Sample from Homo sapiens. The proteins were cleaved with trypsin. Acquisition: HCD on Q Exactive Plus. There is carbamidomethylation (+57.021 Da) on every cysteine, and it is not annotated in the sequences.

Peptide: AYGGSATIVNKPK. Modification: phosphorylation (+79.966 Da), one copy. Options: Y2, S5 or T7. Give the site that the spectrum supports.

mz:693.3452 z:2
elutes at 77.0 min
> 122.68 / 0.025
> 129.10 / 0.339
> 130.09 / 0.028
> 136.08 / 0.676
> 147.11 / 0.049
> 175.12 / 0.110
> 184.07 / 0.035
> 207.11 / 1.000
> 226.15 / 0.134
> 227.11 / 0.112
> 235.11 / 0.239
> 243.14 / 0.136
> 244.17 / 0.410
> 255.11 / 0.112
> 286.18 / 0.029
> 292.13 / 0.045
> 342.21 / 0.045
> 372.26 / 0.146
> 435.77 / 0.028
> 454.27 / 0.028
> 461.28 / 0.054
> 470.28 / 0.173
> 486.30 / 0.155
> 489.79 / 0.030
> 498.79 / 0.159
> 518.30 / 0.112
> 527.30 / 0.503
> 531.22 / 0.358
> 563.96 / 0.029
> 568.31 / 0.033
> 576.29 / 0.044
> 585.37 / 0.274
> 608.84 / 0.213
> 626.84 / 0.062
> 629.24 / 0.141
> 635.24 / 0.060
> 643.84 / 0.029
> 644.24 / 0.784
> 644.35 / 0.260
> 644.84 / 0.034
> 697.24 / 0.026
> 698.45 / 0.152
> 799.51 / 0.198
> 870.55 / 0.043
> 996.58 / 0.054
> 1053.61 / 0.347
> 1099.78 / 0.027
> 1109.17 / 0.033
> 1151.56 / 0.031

When tested against y8++ at 435.77, y7 at 799.51 and y8 at 870.55, the placement at S5 holds and the placement at T7 does not. Agreement with b2 at 235.11, b3 at 292.13 and y11++ at 576.29 is found for S5 but not for Y2. The modified residue is S5: AYGGS(ph)ATIVNKPK.

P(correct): 99%
Labelled peaks:
147.11 y1
244.17 y2
372.26 y3
486.30 y4
585.37 y5
698.45 y6
799.51 y7
870.55 y8
435.77 y8++
576.29 y11++
235.11 b2
292.13 b3
129.10 y1-H2O
130.09 y1-NH3
226.15 y2-H2O
470.28 y9-H3PO4++
996.58 y10-H3PO4
498.79 y10-H3PO4++
1053.61 y11-H3PO4
527.30 y11-H3PO4++
608.84 y12-H3PO4++
207.11 a2
644.35 p-H3PO4++
243.14 internal NK
342.21 internal VNK
136.08 imm Y